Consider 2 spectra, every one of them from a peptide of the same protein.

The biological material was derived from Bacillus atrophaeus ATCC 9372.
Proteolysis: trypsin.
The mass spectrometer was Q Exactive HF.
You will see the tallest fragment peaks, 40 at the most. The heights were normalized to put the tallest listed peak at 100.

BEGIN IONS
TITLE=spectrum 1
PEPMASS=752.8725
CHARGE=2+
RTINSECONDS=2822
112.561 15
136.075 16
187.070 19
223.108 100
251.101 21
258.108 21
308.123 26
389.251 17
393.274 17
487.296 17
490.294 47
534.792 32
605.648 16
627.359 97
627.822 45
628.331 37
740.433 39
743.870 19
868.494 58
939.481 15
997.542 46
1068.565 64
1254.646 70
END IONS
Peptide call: SYGEAEQIHTITR
P(correct): 99%
Fragment annotation: y3 = 389.251, y4 = 490.294, y5 = 627.359, y6 = 740.433, y7 = 868.494, y8 = 997.542, y9 = 1068.565, y9^2 = 534.792, y11 = 1254.646, y11^2 = 627.822, b2 = 251.101, b3 = 308.123, a2 = 223.108, parent-H2O^2 = 743.870, internal-GE = 187.070, internal-EQ = 258.108, imm Y = 136.075

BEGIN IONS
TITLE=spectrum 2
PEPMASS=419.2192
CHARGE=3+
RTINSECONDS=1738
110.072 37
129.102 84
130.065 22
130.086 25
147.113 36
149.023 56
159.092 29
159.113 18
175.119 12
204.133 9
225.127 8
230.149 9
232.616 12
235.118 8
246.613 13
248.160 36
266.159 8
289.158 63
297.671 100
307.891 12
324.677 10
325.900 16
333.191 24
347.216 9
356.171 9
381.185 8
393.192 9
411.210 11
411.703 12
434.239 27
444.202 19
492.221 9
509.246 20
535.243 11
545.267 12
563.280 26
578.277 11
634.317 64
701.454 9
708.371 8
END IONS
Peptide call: HKDQIAEWTK
P(correct): 99%
Fragment annotation: y1 = 147.113, y2 = 248.160, y3 = 434.239, y4 = 563.280, y5 = 634.317, b2 = 266.159, b3 = 381.185, b4 = 509.246, b7^2 = 411.703, y1-H2O = 129.102, y1-NH3 = 130.086, y2-H2O = 230.149, y4-H2O = 545.267, b4-NH3 = 492.221, b4-NH3^2 = 246.613, imm H = 110.072, imm W = 159.092

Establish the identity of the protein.
Glycine betaine ABC transporter glycine betaine-binding lipoprotein (BATR1942_20145, A0ABM5M467).

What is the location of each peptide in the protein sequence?
SYGEAEQIHTITR (113-125), HKDQIAEWTK (173-182).

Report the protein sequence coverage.
They cover 8% of the protein, 23 of its 293 residues.